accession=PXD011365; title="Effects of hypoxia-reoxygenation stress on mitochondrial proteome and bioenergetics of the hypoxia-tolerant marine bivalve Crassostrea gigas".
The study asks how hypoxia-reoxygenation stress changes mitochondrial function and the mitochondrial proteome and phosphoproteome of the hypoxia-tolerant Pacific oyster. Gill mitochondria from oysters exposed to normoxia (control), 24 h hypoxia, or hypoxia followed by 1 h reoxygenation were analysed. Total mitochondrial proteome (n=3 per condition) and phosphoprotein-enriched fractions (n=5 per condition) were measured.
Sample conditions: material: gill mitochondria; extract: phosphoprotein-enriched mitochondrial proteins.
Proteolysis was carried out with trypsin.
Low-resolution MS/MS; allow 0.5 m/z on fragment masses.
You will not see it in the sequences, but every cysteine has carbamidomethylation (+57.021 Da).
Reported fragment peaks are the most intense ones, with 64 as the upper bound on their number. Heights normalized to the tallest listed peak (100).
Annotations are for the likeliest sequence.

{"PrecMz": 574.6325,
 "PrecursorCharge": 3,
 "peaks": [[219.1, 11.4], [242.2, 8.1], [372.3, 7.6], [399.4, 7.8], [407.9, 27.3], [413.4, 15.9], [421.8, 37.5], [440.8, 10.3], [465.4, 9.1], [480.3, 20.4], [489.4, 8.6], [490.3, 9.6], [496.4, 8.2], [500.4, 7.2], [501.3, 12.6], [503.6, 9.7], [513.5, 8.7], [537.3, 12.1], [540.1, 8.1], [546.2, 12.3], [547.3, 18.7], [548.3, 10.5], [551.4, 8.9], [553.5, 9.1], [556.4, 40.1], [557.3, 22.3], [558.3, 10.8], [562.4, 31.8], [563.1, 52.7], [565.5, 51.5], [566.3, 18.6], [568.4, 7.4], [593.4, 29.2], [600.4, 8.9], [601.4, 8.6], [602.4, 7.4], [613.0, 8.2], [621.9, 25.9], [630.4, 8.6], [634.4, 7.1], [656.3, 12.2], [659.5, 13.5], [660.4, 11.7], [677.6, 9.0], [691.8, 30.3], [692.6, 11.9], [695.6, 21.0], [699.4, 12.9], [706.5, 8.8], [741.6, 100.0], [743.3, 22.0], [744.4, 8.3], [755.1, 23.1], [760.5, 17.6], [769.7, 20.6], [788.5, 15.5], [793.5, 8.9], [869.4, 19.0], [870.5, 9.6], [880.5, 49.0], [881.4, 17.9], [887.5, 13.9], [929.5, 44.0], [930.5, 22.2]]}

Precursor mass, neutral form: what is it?
The expression (m/z − 1.00728) × 3 evaluates to 1720.876 Da.

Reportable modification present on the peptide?
The answer is no.

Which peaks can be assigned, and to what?
y4 (480.3), y5 +L (593.4), y6 +L (706.5), y7 +S (793.5), y8 +S (880.5), y8^2+ (440.8), y9^2+ +V (490.3), b6 (743.3), b6^2+ (372.3), b7^2+ +V (421.8), b8 +S (929.5), b8^2+ (465.4), b10^2+ +SL (565.5), b11^2+ +L (621.9), b12^2+ +F (695.6), b14^2+ +GE (788.5), b10-H2O^2+ (556.4), b11-H2O^2+ (613.0), b6 isotope (744.4), y8 isotope (881.4), b8 isotope (930.5)

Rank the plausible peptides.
{"TNHYNIVSSLLFGEK": "99%"}

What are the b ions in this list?
b6, b7, b8, b10, b11, b12 and b14.

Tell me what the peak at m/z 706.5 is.
The peak at m/z 706.5 is the ion y6, which here means the last 6 residues (LLFGEK), charge 1+.

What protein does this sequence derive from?
Uncharacterized protein (A0A8W8M4A4), residues 196 to 210 (other genes whose proteins hold it: 2).

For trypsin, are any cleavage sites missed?
None were missed.